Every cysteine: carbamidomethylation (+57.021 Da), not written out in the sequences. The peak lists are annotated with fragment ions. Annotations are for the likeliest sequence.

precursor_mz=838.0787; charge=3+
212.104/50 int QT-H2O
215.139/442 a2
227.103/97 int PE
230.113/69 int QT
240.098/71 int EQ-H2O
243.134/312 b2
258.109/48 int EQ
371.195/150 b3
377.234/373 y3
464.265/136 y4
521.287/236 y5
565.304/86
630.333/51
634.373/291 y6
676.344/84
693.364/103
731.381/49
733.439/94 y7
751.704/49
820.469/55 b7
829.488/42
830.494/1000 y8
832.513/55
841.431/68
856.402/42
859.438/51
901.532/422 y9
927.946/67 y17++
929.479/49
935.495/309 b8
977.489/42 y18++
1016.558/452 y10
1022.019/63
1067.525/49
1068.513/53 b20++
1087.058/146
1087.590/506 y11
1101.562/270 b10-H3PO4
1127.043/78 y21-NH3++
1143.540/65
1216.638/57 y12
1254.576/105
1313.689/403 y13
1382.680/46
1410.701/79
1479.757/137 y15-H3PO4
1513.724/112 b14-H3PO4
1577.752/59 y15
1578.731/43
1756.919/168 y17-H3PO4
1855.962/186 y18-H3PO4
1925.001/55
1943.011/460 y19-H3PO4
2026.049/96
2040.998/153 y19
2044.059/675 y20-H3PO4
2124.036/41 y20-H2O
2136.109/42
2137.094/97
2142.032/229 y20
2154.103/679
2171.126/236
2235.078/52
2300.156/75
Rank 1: LEQTSVR[Label:13C(6)]DPS[Phospho]PEADAPVLGSPEK[Label:2H(4)] - 0.99
PTMs: a heavy SILAC label on R7, phosphorylation on S10 and a SILAC label on K23 | Elemental formula: C97[13C]6H165[2H]4N28O42P | Calculated mass: 2511.2139 Da | Mass error: +0.1 ppm | Explained intensity: 76% | Bond coverage: 18 of 22 | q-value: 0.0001 | Protein's organism: Homo sapiens | Order taken from the database: L1-E2, P9-S10, P21-K23

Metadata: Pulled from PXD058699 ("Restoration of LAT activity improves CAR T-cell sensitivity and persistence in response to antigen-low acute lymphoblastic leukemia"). Sample from Homo sapiens. For digestion, trypsin was used. MS/MS acquired on Q Exactive HF-X. Where isotope peaks gave a fragment's charge, it was converted to its singly charged m/z.